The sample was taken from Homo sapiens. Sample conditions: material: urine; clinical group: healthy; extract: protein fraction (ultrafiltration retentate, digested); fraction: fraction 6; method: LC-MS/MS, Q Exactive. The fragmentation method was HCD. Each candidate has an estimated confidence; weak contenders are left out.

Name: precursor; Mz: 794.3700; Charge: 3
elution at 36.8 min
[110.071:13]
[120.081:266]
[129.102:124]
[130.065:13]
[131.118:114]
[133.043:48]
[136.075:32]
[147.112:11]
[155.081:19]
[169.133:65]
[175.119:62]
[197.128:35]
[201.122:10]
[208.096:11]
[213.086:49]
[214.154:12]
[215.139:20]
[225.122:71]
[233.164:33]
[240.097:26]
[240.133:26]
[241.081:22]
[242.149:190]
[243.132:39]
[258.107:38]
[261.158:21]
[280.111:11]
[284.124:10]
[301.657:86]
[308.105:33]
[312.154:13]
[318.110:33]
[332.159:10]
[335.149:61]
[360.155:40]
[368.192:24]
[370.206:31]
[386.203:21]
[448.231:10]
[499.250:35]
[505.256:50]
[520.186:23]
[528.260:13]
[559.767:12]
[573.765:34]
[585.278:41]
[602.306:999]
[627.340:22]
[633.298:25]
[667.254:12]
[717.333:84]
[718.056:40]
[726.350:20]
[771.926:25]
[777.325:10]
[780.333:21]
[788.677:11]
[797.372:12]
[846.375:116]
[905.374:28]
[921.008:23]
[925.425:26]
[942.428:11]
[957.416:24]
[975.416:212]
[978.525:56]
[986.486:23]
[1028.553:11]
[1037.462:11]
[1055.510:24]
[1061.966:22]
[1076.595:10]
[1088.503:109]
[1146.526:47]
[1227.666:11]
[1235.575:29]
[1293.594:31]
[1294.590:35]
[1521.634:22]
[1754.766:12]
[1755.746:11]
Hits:
- LQQEKPDFC(cam)FLEEDPGIC(cam)R	very high, 99%
Molecular formula: C103H157N27O34S2 | Theoretical neutral mass: 2380.0828 Da | Error: +2.3 ppm | Explained intensity: 77% | Backbone bonds with an ion: 15 of 18 | Source protein: Tissue factor pathway inhibitor (TFPI, P10646) | Species: Homo sapiens | Neutral mass: 2380.088 Da
Peak annotations: 175.119 -> y1+, 335.149 -> y2+, 448.231 -> y3+, 505.256 -> y4+, 602.306 -> y5+, 301.657 -> y5++, 717.333 -> y6+, 846.375 -> y7+, 975.416 -> y8+, 1088.503 -> y9+, 1235.575 -> y10+, 242.149 -> b2+, 370.206 -> b3+, 499.250 -> b4+, 627.340 -> b5+, 986.486 -> b8+, 1146.526 -> b9+, 573.765 -> b9++, 1293.594 -> b10+, 585.278 -> y5-NH3+, 957.416 -> y8-H2O+, 1061.966 -> y17-NH3++, 225.122 -> b2-NH3+, 214.154 -> a2+, 155.081 -> int. PG, 213.086 -> int. PD, 215.139 -> int. LE-CO, 233.164 -> int. FL-CO, 240.097 -> int. QE-H2O, 243.132 -> int. LE, 258.107 -> int. QE, 261.158 -> int. FL, 280.111 -> int. FC(cam)-CO, 308.105 -> int. FC(cam), 360.155 -> int. PDF, 368.192 -> int. QEK-H2O, 386.203 -> int. QEK, 520.186 -> int. PDFC(cam), 667.254 -> int. PDFC(cam)F, 780.333 -> int. PDFC(cam)FL, 120.081 -> imm. F, 133.043 -> imm. C(cam), 1294.590 -> b10+ isotope